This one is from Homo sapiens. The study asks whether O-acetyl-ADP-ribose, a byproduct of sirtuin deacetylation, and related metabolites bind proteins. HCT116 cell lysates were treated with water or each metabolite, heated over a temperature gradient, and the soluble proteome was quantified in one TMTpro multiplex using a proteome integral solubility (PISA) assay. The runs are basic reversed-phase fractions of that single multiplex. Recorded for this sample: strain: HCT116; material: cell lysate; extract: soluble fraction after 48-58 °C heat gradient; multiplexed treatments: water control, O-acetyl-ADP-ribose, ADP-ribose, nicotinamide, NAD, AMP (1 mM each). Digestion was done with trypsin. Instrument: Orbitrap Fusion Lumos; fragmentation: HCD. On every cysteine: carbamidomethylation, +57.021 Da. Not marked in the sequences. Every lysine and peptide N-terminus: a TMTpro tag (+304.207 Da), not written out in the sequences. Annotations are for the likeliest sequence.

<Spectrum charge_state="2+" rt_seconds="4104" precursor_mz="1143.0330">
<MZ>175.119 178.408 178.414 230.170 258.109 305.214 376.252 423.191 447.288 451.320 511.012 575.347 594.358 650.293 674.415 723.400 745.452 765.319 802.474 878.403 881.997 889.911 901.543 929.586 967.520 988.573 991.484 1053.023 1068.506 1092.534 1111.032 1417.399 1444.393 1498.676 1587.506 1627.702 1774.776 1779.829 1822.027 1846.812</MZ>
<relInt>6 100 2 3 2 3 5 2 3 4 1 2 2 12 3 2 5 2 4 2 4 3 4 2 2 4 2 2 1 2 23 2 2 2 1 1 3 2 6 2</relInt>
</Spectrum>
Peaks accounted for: y1 = 175.119, y5 = 650.293, y6 = 765.319, y7 = 878.403, y8 = 991.484, y9 = 1092.534, b1 = 376.252, b2 = 447.288, b3 = 594.358, b4 = 723.400, y13-64 = 1627.702, y14-64 = 1774.776, precursor-64^2 = 1111.032, tag ion = 305.214
Proposed sequence: AAFECM(ox)YTLLDSCLDR
Confidence: 0.99
Elemental formula: C91[13C]7H154N22[15N]2O32S3 | Theoretical neutral mass: 2284.0499 Da | Precursor error: +0.7 ppm | Share of listed intensity explained: 29% | Cleavages seen: 10 of 15 | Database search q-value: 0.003 | Protein match: Cullin-associated NEDD8-dissociated protein 1 (CAND1, Q86VP6) | Location: 1084-1099 | Precursor neutral mass: 2284.051 Da | Residues the ladder does not order: C5-Y7, S12-D15